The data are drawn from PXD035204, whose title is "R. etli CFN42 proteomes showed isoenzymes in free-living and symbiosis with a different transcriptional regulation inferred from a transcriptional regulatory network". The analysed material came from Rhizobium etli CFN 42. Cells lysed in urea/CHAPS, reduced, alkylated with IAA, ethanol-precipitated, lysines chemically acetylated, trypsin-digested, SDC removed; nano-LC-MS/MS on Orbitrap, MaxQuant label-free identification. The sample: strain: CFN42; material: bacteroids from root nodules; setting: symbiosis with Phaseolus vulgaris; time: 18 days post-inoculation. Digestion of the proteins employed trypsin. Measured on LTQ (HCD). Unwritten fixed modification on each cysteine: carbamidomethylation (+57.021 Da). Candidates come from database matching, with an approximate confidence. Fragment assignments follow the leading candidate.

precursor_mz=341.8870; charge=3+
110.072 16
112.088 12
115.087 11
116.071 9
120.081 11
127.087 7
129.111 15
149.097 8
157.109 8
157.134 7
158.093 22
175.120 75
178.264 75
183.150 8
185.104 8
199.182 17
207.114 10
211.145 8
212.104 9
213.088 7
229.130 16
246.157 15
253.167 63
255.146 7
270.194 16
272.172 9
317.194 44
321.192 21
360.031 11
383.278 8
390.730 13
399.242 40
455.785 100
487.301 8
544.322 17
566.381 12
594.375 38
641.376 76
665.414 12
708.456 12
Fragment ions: 112.088 Imm-R-NH3, 157.109 y1-H2O, 158.093 y1-NH3, 175.120 y1, 199.182 a2, 212.104 int PGG, 229.130 y2-NH3, 246.157 y2, 270.194 int LR, 317.194 y3, 321.192 y7 2+, 383.278 b3, 390.730 y8-NH3 2+, 399.242 y8 2+, 455.785 y9 2+, 487.301 y5, 544.322 y6, 566.381 a6, 594.375 b6, 641.376 y7
Candidates:
- LLRPGGLAAR: 99%
Mods: none | Formula: C45H82N16O11 | Theoretical neutral mass: 1022.6349 Da | Mass error: +4.2 ppm | Backbone bonds with an ion: 9 of 9 | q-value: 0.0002 | Species: Rhizobium etli